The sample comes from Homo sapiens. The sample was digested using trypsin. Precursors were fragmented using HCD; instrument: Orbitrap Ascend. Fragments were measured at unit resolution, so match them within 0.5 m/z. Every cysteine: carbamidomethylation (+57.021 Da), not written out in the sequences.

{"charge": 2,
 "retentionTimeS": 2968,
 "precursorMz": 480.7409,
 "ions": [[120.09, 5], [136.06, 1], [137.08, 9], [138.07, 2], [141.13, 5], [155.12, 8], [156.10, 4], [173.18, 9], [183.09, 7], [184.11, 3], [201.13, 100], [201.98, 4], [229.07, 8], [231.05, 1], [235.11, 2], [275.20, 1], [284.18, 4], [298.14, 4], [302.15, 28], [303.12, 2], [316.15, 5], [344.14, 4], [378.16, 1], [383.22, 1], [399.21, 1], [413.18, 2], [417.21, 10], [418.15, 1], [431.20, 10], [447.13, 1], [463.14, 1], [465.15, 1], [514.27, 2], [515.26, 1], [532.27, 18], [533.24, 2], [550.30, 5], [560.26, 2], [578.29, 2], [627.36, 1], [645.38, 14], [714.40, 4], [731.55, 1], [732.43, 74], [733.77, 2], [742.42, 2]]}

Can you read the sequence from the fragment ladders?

Precursor m/z = 480.7409, charge = 2+, neutral mass = 959.467 Da.

y series, read from the C-terminus, beginning at water plus a proton (19.018):
y? 155.12: +136.10 = a stretch that the mass alone does not identify
y? 302.15: +147.03 = F
y? 417.21: +115.06 = D
y? 532.27: +115.06 = D
y? 645.38: +113.11 = L/I
y? 732.43: +87.05 = S
Interval from the last y ion to the full peptide (MH+): 228.04 = maybe D + L/I, or E + V, or M + P, or N + N; order not shown

Series: b; read from: N-terminus; start: a proton (1.007):
b2 229.07: +228.06 = maybe D + L/I, or E + V, or M + P, or N + N; order not shown
b3 316.15: +87.08 = S

Putting the steps together: [gap 228.06]SLDDF[gap 136.10]. This is not a full sequence. L = Leu or Ile.

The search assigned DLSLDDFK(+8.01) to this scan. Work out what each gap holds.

DL weighs 228.111, for the gap of 228.06.
K(+8.01) weighs 136.109, for the gap of 136.10.
Its calculated mass is 959.469 Da, and the precursor gives 959.467.

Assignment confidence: 0.99
Fragment annotation: {"120.09": "immonium F", "137.08": "y1-H2O", "155.12": "y1", "201.13": "a2", "229.07": "b2", "284.18": "y2-H2O", "298.14": "b3-H2O", "302.15": "y2", "316.15": "b3", "417.21": "y3", "418.15": "y3+i", "514.27": "y4-H2O", "532.27": "y4", "533.24": "y4+i", "645.38": "y5", "714.40": "y6-H2O", "732.43": "y6"}